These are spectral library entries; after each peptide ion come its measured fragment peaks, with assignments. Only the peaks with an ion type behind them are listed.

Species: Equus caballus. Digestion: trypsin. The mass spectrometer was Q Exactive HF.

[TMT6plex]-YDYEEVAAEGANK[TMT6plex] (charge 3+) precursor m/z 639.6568
m/z 115.087 | abundance 5 | annotation int. AA-CO
m/z 136.076 | abundance 6 | annotation Imm-Y
m/z 143.081 | abundance 6 | annotation int. AA
m/z 171.113 | abundance 3 | annotation int. VA
m/z 173.092 | abundance 5 | annotation int. AE-CO
m/z 201.087 | abundance 8 | annotation int. AE
m/z 230.170 | abundance 69 | annotation whole tag
m/z 241.081 | abundance 5 | annotation int. EE-H2O
m/z 258.108 | abundance 4 | annotation int. AEG
m/z 259.092 | abundance 3 | annotation int. EE
m/z 365.238 | abundance 3 | annotation a1
m/z 376.275 | abundance 40 | annotation y1
m/z 393.233 | abundance 4 | annotation b1
m/z 473.292 | abundance 6 | annotation y2-NH3
m/z 490.318 | abundance 31 | annotation y2
m/z 508.260 | abundance 20 | annotation b2
m/z 561.355 | abundance 13 | annotation y3
m/z 601.350 | abundance 3 | annotation y4-NH3
m/z 618.376 | abundance 45 | annotation y4
m/z 671.323 | abundance 19 | annotation b3
m/z 729.406 | abundance 5 | annotation y5-H2O
m/z 747.419 | abundance 14 | annotation y5
m/z 772.369 | abundance 5 | annotation a4
m/z 800.365 | abundance 37 | annotation b4
m/z 818.456 | abundance 11 | annotation y6
m/z 889.492 | abundance 6 | annotation y7
m/z 901.412 | abundance 13 | annotation a5
m/z 929.408 | abundance 100 | annotation b5
m/z 1000.479 | abundance 3 | annotation a6
m/z 1028.476 | abundance 17 | annotation b6
m/z 1099.512 | abundance 10 | annotation b7
How sure: 0.99